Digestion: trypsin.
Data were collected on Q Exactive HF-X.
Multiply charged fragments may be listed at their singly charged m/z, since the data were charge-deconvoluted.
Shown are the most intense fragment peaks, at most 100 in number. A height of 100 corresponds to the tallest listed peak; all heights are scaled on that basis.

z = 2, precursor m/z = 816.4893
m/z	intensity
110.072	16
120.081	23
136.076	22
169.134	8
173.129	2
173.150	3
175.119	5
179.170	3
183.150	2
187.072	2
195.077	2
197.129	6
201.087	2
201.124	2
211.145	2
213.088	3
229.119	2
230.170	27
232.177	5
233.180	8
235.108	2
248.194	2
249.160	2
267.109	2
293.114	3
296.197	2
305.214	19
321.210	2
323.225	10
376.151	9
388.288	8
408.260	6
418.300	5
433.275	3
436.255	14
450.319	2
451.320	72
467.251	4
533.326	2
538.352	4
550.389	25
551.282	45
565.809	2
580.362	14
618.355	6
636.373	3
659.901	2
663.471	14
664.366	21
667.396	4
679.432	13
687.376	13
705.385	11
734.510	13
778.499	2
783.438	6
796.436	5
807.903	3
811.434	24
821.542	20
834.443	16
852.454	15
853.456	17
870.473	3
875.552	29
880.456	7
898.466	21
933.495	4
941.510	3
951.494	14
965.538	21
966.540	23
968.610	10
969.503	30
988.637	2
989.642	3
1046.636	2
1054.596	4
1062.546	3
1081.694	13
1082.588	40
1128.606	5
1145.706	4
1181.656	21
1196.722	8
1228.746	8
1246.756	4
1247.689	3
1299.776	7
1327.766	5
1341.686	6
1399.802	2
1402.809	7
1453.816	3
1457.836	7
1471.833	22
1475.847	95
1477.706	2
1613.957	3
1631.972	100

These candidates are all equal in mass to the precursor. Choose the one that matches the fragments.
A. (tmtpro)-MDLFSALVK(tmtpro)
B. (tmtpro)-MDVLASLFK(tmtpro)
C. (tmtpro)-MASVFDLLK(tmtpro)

A fits best.

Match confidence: 0.99
Interpreted peaks:
* 120.081 = imm(F)
* 305.214 = whole tag
* 408.260 = a1+
* 436.255 = b1+
* 451.320 = y1+
* 550.389 = y2+
* 551.282 = b2+
* 636.373 = a3+
* 663.471 = y3+
* 664.366 = b3+
* 734.510 = y4+
* 783.438 = a4+
* 811.434 = b4+
* 821.542 = y5+
* 870.473 = a5+
* 880.456 = b5-H2O+
* 898.466 = b5+
* 941.510 = a6+
* 951.494 = b6-H2O+
* 968.610 = y6+
* 969.503 = b6+
* 1054.596 = a7+
* 1081.694 = y7+
* 1082.588 = b7+
* 1181.656 = b8+
* 1196.722 = y8+
* 1631.972 = precursor+